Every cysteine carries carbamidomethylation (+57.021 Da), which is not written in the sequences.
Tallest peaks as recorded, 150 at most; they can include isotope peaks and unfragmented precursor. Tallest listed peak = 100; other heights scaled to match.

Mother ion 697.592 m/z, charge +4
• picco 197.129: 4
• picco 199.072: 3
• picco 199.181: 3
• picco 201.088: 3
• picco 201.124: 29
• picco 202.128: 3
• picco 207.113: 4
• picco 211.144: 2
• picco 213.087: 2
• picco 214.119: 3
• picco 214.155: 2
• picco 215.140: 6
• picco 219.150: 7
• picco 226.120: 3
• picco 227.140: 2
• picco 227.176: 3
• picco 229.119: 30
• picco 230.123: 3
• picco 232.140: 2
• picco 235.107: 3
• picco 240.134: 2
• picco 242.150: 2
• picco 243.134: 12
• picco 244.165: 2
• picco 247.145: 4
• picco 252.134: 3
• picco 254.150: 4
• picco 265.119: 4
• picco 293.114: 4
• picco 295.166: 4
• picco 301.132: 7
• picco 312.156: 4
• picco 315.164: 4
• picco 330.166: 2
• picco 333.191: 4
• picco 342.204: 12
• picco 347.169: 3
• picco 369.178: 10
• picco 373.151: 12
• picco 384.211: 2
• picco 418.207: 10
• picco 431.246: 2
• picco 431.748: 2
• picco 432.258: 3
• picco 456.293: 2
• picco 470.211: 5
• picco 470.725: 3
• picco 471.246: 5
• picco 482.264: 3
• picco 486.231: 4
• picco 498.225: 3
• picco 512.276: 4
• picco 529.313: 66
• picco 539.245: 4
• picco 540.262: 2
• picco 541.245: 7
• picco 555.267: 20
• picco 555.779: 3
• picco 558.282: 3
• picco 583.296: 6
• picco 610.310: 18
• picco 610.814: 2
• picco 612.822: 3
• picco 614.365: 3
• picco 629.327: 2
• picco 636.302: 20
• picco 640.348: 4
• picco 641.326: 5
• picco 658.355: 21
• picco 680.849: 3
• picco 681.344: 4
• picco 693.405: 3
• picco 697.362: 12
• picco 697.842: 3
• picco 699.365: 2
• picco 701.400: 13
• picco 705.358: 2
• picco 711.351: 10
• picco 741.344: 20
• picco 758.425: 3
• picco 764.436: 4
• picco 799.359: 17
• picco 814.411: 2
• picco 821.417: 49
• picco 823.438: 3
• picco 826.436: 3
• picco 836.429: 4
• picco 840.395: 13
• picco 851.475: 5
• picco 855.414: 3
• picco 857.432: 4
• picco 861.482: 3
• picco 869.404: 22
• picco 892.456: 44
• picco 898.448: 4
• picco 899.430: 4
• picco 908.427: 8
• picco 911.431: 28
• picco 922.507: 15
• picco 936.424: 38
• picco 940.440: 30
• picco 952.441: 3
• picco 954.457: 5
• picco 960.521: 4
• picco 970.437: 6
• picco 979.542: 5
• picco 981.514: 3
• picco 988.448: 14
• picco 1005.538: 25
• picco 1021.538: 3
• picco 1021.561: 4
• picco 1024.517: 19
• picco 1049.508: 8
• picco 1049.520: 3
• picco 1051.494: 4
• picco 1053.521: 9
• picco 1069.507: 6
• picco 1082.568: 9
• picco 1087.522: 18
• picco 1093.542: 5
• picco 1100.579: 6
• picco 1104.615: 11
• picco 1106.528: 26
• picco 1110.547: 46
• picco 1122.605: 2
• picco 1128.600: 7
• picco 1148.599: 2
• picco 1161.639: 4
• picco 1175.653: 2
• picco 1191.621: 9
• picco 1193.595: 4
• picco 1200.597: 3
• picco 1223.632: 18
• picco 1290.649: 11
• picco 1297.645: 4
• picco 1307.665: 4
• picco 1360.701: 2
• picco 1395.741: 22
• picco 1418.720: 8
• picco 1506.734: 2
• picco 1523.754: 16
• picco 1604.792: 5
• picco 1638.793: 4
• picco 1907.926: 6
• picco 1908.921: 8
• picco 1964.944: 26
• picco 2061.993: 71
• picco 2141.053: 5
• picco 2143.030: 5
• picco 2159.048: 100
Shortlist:
1. DLLESAPPGPATDYHLGIAQWHAGDR (firm)
PTMs: none; Calculated monoisotopic mass: 2786.3412 Da; Backbone bonds with an ion: 20 of 25; Protein: DUF5107 domain-containing protein (SRIMR7_07075, A0ABY3YV89); Protein's organism: Streptomyces rimosus; Precursor neutral mass: 2786.339 Da
Explained peaks:
  201.124 a2
  202.128 a2 isotope
  226.120 internal GPA
  229.119 b2
  230.123 b2 isotope
  242.150 internal GIA
  252.134 internal PPG
  312.156 internal LES-H2O
  330.166 internal LES
  342.204 b3
  347.169 y3
  418.207 y4
  470.725 y8++
  471.246 b4
  539.245 internal PGPATD
  555.267 y5
  555.779 y10++
  558.282 b5
  680.849 y12++
  741.344 y6
  814.411 b23+++
  869.404 y7
  940.440 y8
  954.457 y17++
  1053.521 y9
  1110.547 y10
  1223.632 y11
  1360.701 y12
  1506.734 y13-NH3
  1523.754 y13
  1638.793 y14
  1907.926 y17
  1908.921 y17 isotope
  1964.944 y18
  2061.993 y19
  2141.053 y20-H2O
  2159.048 y20

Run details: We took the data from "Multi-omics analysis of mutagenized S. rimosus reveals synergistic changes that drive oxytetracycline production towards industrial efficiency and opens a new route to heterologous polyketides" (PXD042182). Species: Streptomyces rimosus subsp. rimosus. Experimental condition: material: cells. Cleaved with trypsin. Note that the instrument was Q Exactive HF. Multiply charged fragments may be listed at their singly charged m/z, since the data were charge-deconvoluted.